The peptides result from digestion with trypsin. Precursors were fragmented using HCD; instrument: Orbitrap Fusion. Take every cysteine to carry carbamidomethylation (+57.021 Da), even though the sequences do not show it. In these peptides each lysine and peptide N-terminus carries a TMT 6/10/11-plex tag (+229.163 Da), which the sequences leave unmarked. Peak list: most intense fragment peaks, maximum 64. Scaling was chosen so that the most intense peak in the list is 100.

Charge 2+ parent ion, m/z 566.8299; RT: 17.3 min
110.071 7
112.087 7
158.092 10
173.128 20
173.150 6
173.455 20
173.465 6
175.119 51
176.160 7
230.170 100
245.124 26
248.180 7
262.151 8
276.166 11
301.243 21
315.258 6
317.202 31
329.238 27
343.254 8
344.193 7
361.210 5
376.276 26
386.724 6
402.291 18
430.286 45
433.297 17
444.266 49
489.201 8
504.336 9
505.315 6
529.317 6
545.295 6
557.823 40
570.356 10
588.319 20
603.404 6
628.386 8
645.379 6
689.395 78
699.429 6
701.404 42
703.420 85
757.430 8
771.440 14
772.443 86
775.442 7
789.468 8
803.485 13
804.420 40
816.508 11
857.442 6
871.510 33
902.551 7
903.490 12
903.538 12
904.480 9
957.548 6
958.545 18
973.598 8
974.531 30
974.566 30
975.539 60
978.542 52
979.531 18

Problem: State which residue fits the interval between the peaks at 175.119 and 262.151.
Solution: The gap equals 87.032 and corresponds to serine (S), which has a residue mass of 87.032.

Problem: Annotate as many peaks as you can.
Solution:
m/z 175.119: y1
m/z 262.151: y2
m/z 689.395: y7
m/z 804.420: y8
m/z 329.238: b1
m/z 444.266: b2
m/z 588.319: b4
m/z 701.404: b5
m/z 772.443: b6
m/z 871.510: b7
m/z 958.545: b8
m/z 158.092: y1-17
m/z 245.124: y2-17
m/z 344.193: y3-17
m/z 301.243: a1
m/z 557.823: prec-18^2+
m/z 112.087: imm(R-17)
m/z 230.170: intact tag

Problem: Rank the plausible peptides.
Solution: VN(+0.98)GSLAVSR, 99%

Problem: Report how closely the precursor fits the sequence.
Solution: The theoretical value, m/z 566.8298, yields a relative error of +0.1 ppm.

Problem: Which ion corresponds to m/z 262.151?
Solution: Peak at m/z 262.151, assigned y2: the last 2 residues (SR), charge 1+.

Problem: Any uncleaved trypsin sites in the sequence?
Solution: Count: 0.